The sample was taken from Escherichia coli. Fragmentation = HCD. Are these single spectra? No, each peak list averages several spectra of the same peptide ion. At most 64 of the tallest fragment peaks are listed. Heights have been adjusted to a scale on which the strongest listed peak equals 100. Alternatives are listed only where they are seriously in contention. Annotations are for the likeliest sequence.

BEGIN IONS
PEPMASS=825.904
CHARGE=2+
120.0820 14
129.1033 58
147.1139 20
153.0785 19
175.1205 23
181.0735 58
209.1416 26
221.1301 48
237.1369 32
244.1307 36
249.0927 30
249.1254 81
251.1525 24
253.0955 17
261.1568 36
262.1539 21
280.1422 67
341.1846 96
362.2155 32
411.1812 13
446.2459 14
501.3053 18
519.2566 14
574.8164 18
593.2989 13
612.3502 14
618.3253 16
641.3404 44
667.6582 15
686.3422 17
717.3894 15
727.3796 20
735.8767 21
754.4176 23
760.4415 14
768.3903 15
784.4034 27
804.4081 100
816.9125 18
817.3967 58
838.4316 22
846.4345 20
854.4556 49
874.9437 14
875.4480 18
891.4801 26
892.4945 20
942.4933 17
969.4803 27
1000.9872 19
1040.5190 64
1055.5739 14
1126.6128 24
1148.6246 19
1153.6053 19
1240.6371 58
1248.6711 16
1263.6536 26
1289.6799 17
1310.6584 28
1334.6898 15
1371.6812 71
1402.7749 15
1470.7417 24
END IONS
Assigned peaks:
175.1205  y1 +R
262.1539  y2 +S
519.2566  y4 +QE
618.3253  y5 +V
717.3894  y6 +V
854.4556  y7 +H
969.4803  y8 +D
1040.5190  y9 +A
1153.6053  y10 +I
1240.6371  y11 +S
1371.6812  y12 +M
686.3422  y12 2+
1470.7417  y13 +V
735.8767  y13 2+
181.0735  b1 +[Carbamyl]-H
280.1422  b2 +V
411.1812  b3 +M
153.0785  a1
816.9125  precursor-H2O 2+
817.3967  precursor-NH3 2+
Rank 1: [Carbamyl]-HVMSIADHVVQESR, secure, 99%
Source protein: Ribosomal silencing factor RsfS (rsfS, P0AAT6)